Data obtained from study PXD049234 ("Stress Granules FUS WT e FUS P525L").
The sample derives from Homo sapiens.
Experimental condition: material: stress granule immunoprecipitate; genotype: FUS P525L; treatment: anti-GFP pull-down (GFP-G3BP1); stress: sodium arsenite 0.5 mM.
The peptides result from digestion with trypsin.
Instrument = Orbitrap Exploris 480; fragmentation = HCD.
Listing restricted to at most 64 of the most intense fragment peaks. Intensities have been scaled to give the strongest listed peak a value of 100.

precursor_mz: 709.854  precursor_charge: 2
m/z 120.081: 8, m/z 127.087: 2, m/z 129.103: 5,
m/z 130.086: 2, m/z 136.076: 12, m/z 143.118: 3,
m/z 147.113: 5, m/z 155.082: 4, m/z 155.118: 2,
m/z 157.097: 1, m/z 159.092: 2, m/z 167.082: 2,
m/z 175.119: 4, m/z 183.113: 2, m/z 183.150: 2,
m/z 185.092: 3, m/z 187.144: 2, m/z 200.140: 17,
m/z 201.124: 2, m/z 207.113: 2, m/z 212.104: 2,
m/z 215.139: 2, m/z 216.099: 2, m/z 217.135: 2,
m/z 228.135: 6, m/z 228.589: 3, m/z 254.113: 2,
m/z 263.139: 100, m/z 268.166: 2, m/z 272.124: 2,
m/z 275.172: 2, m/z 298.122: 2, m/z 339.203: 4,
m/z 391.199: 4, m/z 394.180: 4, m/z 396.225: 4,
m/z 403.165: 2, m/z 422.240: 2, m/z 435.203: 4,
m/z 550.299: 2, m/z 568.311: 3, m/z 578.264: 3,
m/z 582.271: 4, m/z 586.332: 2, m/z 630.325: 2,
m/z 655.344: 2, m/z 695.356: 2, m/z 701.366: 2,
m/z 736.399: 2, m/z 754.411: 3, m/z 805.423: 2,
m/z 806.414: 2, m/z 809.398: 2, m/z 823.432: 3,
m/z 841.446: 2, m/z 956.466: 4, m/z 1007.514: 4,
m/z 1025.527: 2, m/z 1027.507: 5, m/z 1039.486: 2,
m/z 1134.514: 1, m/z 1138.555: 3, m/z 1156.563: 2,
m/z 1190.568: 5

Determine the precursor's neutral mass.
The neutral mass is 1417.693 Da, from (m/z − 1.00728) × 2.

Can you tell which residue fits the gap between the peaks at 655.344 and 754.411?
The match is valine (V): gap 99.067, residue mass 99.068.

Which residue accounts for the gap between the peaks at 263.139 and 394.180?
The gap is 131.041, which matches methionine (M), residue mass 131.040.

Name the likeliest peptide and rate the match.
GPLQTASVSPSMPF
Conf.: 0.99

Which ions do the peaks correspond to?
263.139 → y2
394.180 → y3
578.264 → y5
155.082 → b2
268.166 → b3
396.225 → b4
568.311 → b6
655.344 → b7
754.411 → b8
841.446 → b9
1025.527 → b11
1156.563 → b12
1134.514 → y11-NH3
550.299 → b6-H2O
736.399 → b8-H2O
823.432 → b9-H2O
1007.514 → b11-H2O
1138.555 → b12-H2O
127.087 → a2
157.097 → int SP-CO
167.082 → int SP-H2O
185.092 → int SP
254.113 → int SPS-H2O
272.124 → int SPS
339.203 → int PLQ
403.165 → int SPSM
120.081 → F immonium

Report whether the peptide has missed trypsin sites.
Missed sites: 0.

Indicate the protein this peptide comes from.
Zinc finger CCCH domain-containing protein 7A (ZC3H7A, Q8IWR0), residues 308 to 321.

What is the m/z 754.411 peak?
m/z 754.411 is due to b8, that is, the first 8 residues (GPLQTASV), charge 1+.

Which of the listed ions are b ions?
b2, b3, b4, b6, b7, b8, b9, b11 and b12.